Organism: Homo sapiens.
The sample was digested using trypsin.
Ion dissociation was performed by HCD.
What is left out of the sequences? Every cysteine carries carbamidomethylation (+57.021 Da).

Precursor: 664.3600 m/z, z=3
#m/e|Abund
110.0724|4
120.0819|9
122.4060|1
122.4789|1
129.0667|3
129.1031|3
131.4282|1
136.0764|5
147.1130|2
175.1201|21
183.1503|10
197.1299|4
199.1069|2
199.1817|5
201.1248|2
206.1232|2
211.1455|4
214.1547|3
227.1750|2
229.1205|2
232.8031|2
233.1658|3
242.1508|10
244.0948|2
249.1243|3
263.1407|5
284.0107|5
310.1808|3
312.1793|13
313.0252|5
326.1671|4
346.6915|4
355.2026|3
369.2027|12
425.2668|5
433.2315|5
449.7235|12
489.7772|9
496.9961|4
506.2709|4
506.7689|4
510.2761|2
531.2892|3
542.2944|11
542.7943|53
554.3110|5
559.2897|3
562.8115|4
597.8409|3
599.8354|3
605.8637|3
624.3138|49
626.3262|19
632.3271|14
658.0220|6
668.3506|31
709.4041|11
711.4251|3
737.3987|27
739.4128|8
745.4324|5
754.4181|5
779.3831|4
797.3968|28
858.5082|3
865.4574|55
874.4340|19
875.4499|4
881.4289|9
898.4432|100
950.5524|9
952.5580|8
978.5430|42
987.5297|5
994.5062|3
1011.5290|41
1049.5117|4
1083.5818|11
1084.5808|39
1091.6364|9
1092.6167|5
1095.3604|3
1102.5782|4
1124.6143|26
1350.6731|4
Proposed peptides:
  [Acetyl]-LRAENLQLLTENELHR (90%)
PTMs: acetylation on the N-terminus
Molecular formula: C85H143N27O28
Explained intensity: 38%
Protein match: Protein HEXIM1 (HEXIM1, O94992)
Position in protein: 332-347
Observed mass: 1990.058 Da
Peak assignments:
175.1201 → y1
312.1793 → y2
425.2668 → y3
554.3110 → y4
668.3506 → y5
797.3968 → y6
898.4432 → y7
449.7235 → y7^2
1011.5290 → y8
506.2709 → y8^2
1124.6143 → y9
562.8115 → y9^2
626.3262 → b5
739.4128 → b6
597.8409 → b10^2
326.1671 → y5-NH3^2
779.3831 → y6-H2O
881.4289 → y7-NH3
994.5062 → y8-NH3
110.0724 → imm(H)
506.7689 → y8^2+i